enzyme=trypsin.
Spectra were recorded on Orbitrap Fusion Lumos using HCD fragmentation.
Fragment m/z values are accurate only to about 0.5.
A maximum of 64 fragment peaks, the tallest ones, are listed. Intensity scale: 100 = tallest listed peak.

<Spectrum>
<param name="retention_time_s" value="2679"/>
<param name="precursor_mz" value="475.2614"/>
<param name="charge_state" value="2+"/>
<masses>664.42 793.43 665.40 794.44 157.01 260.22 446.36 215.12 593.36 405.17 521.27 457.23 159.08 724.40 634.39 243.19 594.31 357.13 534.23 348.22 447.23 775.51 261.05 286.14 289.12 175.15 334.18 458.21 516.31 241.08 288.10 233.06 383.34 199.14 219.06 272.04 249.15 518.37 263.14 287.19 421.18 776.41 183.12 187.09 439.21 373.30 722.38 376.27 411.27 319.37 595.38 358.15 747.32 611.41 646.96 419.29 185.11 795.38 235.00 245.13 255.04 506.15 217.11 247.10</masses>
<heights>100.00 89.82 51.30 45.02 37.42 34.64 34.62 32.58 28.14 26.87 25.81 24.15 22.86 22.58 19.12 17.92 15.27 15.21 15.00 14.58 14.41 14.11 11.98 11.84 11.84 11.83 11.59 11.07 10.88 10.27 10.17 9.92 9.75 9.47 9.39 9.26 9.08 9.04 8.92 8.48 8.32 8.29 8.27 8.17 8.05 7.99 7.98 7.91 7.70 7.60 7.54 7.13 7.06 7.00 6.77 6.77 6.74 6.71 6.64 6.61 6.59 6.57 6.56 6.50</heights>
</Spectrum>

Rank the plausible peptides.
{"[+43.0058]-LEAFWIK": "85%"}

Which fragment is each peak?
mz,ion
260.22,y(2)
446.36,y(3)
593.36,y(4)
664.42,y(5)
793.43,y(6)
157.01,b(1)
286.14,b(2)
357.13,b(3)
243.19,y(2)-NH3
159.08,imm(W)
447.23,y(3) isotope
665.40,y(5) isotope
794.44,y(6) isotope

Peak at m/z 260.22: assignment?
The ion y(2) accounts for m/z 260.22: the last 2 residues (IK), charge 1+.

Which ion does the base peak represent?
m/z 664.42 = y(5); the last 5 residues (AFWIK), charge 1+.

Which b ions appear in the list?
b1, b2 and b3.

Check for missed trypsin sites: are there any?
Count: 0.